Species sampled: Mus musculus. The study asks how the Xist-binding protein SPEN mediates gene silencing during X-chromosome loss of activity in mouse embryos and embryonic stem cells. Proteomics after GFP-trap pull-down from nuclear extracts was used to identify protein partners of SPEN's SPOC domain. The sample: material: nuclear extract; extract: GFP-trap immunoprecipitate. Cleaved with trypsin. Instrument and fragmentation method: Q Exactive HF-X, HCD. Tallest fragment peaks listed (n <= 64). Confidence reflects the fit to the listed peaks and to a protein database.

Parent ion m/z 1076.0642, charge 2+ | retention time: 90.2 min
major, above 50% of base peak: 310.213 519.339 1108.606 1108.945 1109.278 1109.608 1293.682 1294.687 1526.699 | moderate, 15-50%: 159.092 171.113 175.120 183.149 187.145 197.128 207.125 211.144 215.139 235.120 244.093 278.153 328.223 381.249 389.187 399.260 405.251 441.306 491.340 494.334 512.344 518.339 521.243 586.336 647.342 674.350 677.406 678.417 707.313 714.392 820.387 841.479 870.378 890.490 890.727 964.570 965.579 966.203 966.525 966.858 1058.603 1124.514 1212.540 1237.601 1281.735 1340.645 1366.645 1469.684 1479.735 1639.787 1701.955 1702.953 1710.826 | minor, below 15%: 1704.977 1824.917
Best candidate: LTILALGEKLNDYWNEMK
Confidence: 0.99
Not ruled out: nothing close
Calculated mass: 2150.1082 Da
Intensity explained: 37%
From protein: MORC family CW-type zinc finger protein 3 (Morc3, F7BJB9)
Measured neutral mass: 2150.114 Da
What each peak is: 159.092: imm. W, 187.145: a2, 197.128: b2-H2O, 215.139: b2, 278.153: y2, 310.213: b3-H2O, 328.223: b3, 389.187: y3-H2O, 399.260: int TILA, 441.306: b4, 494.334: b5-H2O, 512.344: b5, 521.243: y4, 707.313: y5, 714.392: b13-NH3²⁺, 820.387: y13²⁺, 870.378: y6, 1212.540: y9, 1281.735: b12, 1340.645: y10, 1469.684: y11, 1526.699: y12, 1639.787: y13, 1710.826: y14